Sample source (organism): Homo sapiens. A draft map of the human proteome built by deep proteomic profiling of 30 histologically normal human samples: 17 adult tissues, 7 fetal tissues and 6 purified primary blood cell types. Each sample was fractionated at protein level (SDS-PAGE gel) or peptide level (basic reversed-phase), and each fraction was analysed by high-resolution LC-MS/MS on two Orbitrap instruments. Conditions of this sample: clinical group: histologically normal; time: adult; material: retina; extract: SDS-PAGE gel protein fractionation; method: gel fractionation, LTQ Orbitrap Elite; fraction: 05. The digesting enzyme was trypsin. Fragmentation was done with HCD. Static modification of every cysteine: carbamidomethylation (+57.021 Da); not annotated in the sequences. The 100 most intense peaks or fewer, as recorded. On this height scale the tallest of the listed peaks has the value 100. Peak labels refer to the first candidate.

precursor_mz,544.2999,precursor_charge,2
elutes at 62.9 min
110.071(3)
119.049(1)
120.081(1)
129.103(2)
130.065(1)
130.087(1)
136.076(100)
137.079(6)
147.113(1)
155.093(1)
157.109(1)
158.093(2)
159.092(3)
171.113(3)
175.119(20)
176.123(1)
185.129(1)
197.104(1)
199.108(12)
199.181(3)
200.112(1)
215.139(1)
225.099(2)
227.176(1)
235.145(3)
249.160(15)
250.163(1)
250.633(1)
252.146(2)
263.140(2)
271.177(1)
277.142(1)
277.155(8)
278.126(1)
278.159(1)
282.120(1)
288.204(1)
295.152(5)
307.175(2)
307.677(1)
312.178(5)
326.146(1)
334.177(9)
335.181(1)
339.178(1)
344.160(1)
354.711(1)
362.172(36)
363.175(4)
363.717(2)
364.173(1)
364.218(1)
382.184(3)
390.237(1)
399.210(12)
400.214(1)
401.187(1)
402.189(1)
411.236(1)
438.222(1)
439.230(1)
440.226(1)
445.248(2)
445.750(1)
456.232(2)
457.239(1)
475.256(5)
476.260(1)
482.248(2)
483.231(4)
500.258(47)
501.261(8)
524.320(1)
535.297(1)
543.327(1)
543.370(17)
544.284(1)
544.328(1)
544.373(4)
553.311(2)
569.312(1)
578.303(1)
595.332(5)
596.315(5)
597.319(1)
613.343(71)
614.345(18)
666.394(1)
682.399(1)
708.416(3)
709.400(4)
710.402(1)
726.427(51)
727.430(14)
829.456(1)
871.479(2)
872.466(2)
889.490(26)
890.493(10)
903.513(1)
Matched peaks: 175.12 (y1 +R), 312.18 (y2 +H), 399.21 (y3 +S), 500.26 (y4 +T), 250.63 (y4++), 613.34 (y5 +L), 307.18 (y5++), 726.43 (y6 +L), 363.72 (y6++), 889.49 (y7 +Y), 445.25 (y7++), 199.11 (b2 +[+42.0106]-GV), 362.17 (b3 +Y), 475.26 (b4 +L), 157.11 (y1-H2O), 158.09 (y1-NH3), 295.15 (y2-NH3), 382.18 (y3-NH3), 482.25 (y4-H2O), 483.23 (y4-NH3), 595.33 (y5-H2O), 596.32 (y5-NH3), 708.42 (y6-H2O), 709.40 (y6-NH3), 354.71 (y6-H2O++), 871.48 (y7-H2O), 872.47 (y7-NH3), 344.16 (b3-H2O), 171.11 (a2), 334.18 (a3), 535.30 (p-H2O++), 197.10 (int SH-CO), 199.18 (int LL-CO), 215.14 (int LT), 225.10 (int SH), 227.18 (int LL), 235.15 (int VY-CO), 249.16 (int YL-CO), 263.14 (int VY), 277.16 (int YL), 326.15 (int TSH), 390.24 (int YLL), 439.23 (int LTSH), 110.07 (Imm-H), 136.08 (Imm-Y), 137.08 (Imm-Y iso1), 176.12 (y1 iso1), 200.11 (b2 iso1), 250.16 (int YL-CO iso1), 278.16 (int YL iso1), 307.68 (y5++ iso1), 335.18 (a3 iso1), 363.18 (b3 iso1), 364.22 (y6++ iso1), 400.21 (y3 iso1), 445.75 (y7++ iso1), 476.26 (b4 iso1), 501.26 (y4 iso1), 597.32 (y5-NH3 iso1), 614.35 (y5 iso1), 710.40 (y6-NH3 iso1), 727.43 (y6 iso1), 890.49 (y7 iso1)
Plausible peptides: {"[+42.0106]-GVYLLTSHR": "99%"}
PTMs: acetylation on the N-terminus; Taxon: Homo sapiens; Order not shown by the fragments: G1-V2